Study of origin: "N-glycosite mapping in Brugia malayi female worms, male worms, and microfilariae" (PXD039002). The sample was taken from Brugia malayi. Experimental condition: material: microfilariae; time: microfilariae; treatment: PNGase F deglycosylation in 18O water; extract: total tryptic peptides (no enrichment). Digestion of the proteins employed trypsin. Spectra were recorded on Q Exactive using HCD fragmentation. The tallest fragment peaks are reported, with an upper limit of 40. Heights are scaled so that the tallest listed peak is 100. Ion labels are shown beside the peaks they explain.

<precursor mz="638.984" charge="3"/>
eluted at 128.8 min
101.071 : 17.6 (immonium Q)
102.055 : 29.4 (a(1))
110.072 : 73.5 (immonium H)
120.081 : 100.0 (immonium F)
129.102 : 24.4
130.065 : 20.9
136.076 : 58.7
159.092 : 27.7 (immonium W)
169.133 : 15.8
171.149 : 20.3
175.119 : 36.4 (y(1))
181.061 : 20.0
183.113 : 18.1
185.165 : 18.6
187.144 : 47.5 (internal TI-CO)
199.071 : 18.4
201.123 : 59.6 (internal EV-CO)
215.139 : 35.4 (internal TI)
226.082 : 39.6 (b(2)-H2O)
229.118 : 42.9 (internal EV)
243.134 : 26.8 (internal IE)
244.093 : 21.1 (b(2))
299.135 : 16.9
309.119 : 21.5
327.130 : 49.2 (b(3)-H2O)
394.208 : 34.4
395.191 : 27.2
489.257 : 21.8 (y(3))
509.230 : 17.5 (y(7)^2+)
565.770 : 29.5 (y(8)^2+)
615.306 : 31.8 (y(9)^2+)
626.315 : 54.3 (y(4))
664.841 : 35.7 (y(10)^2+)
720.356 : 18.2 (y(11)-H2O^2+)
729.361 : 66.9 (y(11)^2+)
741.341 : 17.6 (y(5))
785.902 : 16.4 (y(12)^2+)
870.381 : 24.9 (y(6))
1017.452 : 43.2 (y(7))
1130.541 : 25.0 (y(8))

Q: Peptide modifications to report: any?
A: Nope.

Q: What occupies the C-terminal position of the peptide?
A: R = arginine.

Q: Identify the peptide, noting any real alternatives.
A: ENTIEVVLFEDHWQR
Probability correct: 0.99

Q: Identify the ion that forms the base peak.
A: m/z 120.081 is labelled immonium F, which refers to the immonium ion of phenylalanine.